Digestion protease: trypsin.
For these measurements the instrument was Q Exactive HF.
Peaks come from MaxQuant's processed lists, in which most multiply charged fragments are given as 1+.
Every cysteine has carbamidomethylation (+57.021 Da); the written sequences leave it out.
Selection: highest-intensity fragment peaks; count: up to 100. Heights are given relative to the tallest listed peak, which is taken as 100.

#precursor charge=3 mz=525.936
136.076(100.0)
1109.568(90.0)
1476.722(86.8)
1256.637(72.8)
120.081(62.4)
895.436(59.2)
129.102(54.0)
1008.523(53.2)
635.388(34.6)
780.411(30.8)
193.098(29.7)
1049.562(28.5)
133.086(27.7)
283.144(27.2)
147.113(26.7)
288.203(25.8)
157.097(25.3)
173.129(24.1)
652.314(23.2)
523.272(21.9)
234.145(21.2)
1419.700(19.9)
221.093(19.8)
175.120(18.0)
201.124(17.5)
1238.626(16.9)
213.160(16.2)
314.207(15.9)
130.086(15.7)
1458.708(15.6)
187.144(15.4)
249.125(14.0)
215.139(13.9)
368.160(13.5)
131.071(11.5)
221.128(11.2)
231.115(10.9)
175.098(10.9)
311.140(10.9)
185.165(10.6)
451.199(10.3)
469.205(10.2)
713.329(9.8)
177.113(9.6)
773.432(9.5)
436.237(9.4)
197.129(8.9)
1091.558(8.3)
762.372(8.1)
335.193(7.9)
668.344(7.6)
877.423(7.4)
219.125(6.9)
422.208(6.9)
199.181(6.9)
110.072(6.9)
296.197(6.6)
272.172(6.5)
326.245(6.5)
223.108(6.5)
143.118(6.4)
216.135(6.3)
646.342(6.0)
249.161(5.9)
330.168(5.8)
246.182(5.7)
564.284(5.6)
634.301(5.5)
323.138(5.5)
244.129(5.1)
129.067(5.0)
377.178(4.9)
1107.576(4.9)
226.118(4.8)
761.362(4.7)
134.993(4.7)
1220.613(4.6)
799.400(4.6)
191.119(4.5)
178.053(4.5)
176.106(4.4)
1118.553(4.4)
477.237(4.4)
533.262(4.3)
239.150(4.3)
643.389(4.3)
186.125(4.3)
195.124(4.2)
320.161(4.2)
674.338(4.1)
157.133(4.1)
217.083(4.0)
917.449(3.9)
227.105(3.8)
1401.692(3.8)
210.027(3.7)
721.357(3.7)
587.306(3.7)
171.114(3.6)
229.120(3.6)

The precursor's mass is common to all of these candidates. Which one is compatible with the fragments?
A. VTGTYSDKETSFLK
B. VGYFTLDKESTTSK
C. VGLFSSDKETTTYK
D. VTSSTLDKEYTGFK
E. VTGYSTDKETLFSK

VGYFTLDKESTTSK, candidate B.

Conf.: 99%
Fragment ions: 147.113 [y1] | 234.145 [y2] | 335.193 [y3] | 436.237 [y4] | 523.272 [y5] | 652.314 [y6] | 780.411 [y7] | 895.436 [y8] | 1008.523 [y9] | 1109.568 [y10] | 1256.637 [y11] | 1419.700 [y12] | 1476.722 [y13] | 157.097 [b2] | 320.161 [b3] | 130.086 [y1-NH3] | 216.135 [y2-H2O] | 634.301 [y6-H2O] | 877.423 [y8-H2O] | 1091.558 [y10-H2O] | 1238.626 [y11-H2O] | 1401.692 [y12-H2O] | 1458.708 [y13-H2O] | 129.102 [a2] | 187.144 [internal TL-CO] | 193.098 [internal GY-CO] | 197.129 [internal TL-H2O] | 201.124 [internal LD-CO] | 215.139 [internal TL] | 217.083 [internal ES] | 221.093 [internal GY] | 221.128 [internal FT-CO] | 229.120 [internal LD] | 231.115 [internal FT-H2O] | 244.129 [internal DK] | 249.125 [internal FT] | 283.144 [internal YF-CO] | 311.140 [internal YF] | 330.168 [internal TLD] | 368.160 [internal GYF] | 469.205 [internal GYFT] | 477.237 [internal FTLD] | 120.081 [imm F] | 136.076 [imm Y]